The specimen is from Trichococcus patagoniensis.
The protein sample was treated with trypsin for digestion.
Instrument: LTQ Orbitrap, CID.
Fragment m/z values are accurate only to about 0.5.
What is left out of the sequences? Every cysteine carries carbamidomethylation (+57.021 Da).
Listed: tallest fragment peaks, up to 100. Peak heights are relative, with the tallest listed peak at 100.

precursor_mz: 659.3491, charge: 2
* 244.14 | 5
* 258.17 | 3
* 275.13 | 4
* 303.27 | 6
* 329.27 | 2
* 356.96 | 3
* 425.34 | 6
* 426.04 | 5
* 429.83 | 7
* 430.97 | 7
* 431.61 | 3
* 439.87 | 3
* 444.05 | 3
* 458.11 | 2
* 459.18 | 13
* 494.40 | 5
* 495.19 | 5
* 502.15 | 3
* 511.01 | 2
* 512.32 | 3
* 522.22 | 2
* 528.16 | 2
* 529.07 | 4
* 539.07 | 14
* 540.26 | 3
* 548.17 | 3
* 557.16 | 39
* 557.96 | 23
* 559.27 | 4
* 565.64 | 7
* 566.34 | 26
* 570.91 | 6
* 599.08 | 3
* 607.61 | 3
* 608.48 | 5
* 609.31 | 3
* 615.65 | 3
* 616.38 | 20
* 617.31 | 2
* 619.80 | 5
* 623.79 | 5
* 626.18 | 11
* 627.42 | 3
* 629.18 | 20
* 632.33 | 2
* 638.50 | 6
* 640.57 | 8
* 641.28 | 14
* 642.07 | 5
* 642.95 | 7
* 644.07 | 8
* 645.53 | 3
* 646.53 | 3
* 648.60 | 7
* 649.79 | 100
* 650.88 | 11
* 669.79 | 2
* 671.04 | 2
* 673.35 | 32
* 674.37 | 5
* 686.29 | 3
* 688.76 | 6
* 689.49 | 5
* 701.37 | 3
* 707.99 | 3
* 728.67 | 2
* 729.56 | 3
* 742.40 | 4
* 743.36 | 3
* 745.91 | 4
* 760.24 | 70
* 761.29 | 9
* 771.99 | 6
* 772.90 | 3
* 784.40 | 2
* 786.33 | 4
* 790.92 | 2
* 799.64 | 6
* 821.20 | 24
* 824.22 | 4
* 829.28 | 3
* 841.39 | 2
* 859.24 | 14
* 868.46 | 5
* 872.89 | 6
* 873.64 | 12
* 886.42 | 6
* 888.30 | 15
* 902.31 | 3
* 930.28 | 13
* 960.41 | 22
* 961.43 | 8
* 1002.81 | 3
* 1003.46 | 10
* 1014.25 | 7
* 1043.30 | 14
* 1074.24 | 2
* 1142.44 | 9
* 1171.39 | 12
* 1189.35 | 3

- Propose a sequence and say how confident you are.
  ADQDKMGIALQK
How sure: 99%

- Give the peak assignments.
  760.24 [y7]; 557.16 [y10-H2O++]; 566.34 [y10++]; 629.18 [y6]; 888.30 [y8]; 1043.30 [b10]; 859.24 [b8]; 459.18 [y4]; 930.28 [b9]; 1171.39 [b11]; 1003.46 [y9]; 761.29 [y7 M+1]; 275.13 [y2]; 902.31 [a9]; 671.04 [b6-H2O]

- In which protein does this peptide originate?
  Elongation factor G (fusA, A0A2T5IP98), residues 418 to 429.